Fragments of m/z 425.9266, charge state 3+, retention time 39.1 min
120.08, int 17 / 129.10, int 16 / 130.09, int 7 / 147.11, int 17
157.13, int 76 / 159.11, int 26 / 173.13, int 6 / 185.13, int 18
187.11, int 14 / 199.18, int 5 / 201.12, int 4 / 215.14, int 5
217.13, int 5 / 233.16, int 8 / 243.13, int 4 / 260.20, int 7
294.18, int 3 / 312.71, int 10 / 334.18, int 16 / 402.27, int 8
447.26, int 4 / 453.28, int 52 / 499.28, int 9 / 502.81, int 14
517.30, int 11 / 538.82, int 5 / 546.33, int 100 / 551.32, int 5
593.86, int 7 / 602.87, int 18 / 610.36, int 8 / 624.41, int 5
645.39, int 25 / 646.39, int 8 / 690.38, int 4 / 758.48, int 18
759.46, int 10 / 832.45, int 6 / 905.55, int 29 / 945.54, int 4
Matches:
  ALSVFIKDAALK (confidence 99%)
Modifications: none | Monoisotopic mass: 1274.7598 Da | Precursor mass error: -1.4 ppm | Intensity explained: 85% | Observed mass: 1274.758 Da | Residues whose order the peaks leave open: none
Assigned peaks:
mz,ion
546.33,y10^2
157.13,a2
453.28,y8^2
905.55,y8
159.11,SV-CO internal
645.39,y6
758.48,y7
185.13,b2
602.87,y11^2
147.11,y1
120.08,Imm-F
334.18,SVF internal
129.10,y1-H2O
187.11,SV internal
502.81,y9^2
517.30,y5
499.28,y5-H2O
402.27,y4
130.09,y1-NH3
593.86,y11-H2O^2
260.20,y2
173.13,LS-CO internal
945.54,b9
447.26,LSVF internal
201.12,LS internal

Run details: Recorded for this sample: run type: standard. The peptide ions were fragmented by HCD. These are synthetic peptides, not a digest.